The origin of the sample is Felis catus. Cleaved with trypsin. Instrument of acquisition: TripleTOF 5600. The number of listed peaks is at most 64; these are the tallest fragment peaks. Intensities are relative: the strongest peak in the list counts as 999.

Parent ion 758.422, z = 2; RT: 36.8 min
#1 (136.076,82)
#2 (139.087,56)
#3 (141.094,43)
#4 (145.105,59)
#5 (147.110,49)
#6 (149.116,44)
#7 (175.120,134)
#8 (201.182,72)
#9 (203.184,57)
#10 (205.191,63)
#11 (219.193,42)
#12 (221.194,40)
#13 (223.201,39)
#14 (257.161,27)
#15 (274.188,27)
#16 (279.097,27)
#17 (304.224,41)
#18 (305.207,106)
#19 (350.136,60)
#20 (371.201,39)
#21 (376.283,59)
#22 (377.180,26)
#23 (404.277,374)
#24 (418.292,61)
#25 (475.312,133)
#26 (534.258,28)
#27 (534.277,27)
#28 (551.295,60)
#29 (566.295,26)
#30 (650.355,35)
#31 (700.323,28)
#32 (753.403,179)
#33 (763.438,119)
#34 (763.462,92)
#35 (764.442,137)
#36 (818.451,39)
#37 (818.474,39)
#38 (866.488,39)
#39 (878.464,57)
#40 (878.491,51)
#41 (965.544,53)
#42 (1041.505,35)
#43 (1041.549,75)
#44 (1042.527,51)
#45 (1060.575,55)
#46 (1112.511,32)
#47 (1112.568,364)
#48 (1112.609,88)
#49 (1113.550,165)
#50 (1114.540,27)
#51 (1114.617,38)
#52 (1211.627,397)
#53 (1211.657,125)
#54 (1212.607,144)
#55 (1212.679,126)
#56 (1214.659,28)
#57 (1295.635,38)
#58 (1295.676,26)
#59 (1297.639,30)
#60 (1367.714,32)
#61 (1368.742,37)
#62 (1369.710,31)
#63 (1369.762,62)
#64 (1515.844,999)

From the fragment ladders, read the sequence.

Taking the precursor at m/z 758.422 with its charge of 2+, we get a neutral mass of 1514.829 Da.

y series, C-terminal end first, starting from the mass of water plus a proton (19.018):
y1 175.120: +156.102 = R
y2 274.188: +99.068 = V
y4 551.295: +277.107 = possibly N + Y (order not shown)
y5 650.355: +99.060 = V
y6 763.438: +113.083 = L/I
y7 878.464: +115.026 = D
y9 1112.568: +234.104 = possibly A + Y, or F + S, or H + P (order not shown)
Step from the final y ion to the whole peptide (MH+): 403.27 = V with the terminal +304.21

b ladder, read from the N-terminal end, beginning with a proton (1.007):
b1 404.277: +403.270 = V with the terminal +304.21
b2 475.312: +71.035 = A
b4 753.403: +278.091 = possibly D + Y, or F + M, or M + M(+15.99) (order not shown)
b5 866.488: +113.085 = L/I
b6 965.544: +99.056 = V

b 475.312 plus y 878.464 differs from the neutral mass plus two protons by 163.07 = Y

These steps get as far as [iTRAQ8plex]-VAYDLV{277.107}VR, leaving the gaps open. Read L as L or I.

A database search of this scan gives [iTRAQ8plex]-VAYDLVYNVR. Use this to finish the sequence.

277.107 Da is YN, whose residues add up to 277.106.
Total: 1514.840 Da calculated, 1514.829 Da from the precursor.

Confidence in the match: confident, 99%
Peak annotations: imm. Y (136.076) | y1 (175.120) | y2-NH3 (257.161) | y2 (274.188) | y3-NH3 (371.201) | a1 (376.283) | internal-VYN (377.180) | b1 (404.277) | b2 (475.312) | y4-NH3 (534.258) | y4 (551.295) | y5 (650.355) | b4 (753.403) | y6 (763.438) | b5 (866.488) | y7 (878.464) | b6 (965.544) | y8 (1041.549) | y9 (1112.568) | precursor (1515.844)